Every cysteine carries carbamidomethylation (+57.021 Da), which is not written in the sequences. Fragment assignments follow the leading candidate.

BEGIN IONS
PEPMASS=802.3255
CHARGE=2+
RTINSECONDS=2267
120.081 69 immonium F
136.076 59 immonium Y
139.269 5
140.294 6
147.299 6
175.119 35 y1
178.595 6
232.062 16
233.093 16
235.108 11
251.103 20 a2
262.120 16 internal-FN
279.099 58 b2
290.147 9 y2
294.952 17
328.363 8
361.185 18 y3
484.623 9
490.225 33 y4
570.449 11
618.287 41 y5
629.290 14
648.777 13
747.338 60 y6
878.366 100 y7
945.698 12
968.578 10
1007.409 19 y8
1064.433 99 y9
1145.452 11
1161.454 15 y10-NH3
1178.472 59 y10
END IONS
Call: YDFNGEMEQEADR
Estimated probability: 99%
Next best: none
Mods: none; Elemental formula: C66H94N18O27S; Theoretical neutral mass: 1602.6257 Da; Precursor mass error: +6.7 ppm; Intensity explained: 81%; Bonds covered: 11 of 12; Protein's organism: Homo sapiens; Neutral mass: 1602.636 Da

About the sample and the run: Material from Homo sapiens was analysed. The method of fragmentation was HCD.